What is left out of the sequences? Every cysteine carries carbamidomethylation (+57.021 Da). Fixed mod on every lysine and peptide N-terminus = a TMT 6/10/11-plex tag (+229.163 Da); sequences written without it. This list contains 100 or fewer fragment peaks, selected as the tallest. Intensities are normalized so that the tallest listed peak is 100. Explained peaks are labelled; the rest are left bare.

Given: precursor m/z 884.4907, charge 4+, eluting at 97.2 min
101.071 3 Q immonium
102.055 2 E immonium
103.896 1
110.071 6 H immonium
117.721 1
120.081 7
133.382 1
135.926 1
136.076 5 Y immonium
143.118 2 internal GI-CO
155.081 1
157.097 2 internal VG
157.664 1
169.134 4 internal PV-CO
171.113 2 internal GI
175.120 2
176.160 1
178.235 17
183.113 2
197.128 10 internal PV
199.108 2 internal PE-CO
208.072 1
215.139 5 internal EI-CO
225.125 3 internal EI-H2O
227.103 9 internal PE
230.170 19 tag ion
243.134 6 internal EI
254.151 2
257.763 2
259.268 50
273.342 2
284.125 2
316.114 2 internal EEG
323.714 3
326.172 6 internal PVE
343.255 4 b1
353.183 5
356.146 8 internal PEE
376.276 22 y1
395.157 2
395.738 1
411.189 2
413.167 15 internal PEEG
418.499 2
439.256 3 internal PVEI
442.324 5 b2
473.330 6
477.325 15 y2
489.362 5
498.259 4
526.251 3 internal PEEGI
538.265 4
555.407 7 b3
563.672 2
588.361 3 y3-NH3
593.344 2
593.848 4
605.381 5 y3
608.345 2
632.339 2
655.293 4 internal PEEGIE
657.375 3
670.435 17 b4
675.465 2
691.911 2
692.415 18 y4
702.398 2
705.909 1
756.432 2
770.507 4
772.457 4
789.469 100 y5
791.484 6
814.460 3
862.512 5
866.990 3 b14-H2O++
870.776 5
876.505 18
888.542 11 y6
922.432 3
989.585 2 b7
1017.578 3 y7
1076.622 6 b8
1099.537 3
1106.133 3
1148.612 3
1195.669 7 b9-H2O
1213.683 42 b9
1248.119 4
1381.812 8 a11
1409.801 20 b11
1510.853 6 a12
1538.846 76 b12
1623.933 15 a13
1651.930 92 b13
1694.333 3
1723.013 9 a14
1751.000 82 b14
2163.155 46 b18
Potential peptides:
- LVLN[Deamidated]VGYSHPVEIVPEEGIEIEVPSQTK (0.99)
PTMs: deamidation on N4
Chemical formula: C155[13C]8H262N34[15N]2O50
Precursor error: +1.8 ppm
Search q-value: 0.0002
Taxon: Bacillus subtilis
Neutral mass: 3533.934 Da

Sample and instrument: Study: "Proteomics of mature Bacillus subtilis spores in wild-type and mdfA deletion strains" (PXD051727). The sample analysed here came from Bacillus subtilis PY79. Digest: trypsin. What were the spectra measured on? Orbitrap Fusion.